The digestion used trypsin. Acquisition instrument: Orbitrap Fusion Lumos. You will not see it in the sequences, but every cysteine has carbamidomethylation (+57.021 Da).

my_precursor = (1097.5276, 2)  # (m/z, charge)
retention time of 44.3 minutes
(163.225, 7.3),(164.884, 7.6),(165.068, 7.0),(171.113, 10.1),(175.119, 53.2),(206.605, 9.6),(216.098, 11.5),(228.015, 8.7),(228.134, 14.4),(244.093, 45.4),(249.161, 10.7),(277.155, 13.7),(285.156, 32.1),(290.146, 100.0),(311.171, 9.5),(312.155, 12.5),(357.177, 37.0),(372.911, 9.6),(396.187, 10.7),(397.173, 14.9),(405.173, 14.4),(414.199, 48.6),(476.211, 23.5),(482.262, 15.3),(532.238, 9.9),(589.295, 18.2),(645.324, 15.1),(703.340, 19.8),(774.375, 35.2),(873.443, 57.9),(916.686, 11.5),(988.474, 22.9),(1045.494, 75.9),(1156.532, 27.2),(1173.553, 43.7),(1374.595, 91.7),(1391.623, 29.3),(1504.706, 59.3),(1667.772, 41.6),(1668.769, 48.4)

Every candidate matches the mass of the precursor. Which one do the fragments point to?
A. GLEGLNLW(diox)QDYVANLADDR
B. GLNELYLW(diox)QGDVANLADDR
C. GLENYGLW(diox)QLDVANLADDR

B. A count of matched b and y ions gives 10 for A, 17 for B and 11 for C.

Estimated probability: 90%
Peaks accounted for:
b2+	171.113
y1+	175.119
internal-NE-CO	216.098
internal-LN	228.134
internal-NE	244.093
internal-LY-CO	249.161
internal-LY	277.155
b3+	285.156
y2+	290.146
internal-LNE	357.177
b4-H2O+	396.187
b4-NH3+	397.173
y3+	405.173
b4+	414.199
y4+	476.211
y5+	589.295
y6+	703.340
y7+	774.375
y8+	873.443
y9+	988.474
y10+	1045.494
y11-NH3+	1156.532
y11+	1173.553
y12-NH3+	1374.595
y12+	1391.623
y13+	1504.706
y14+	1667.772
y14+ M+1	1668.769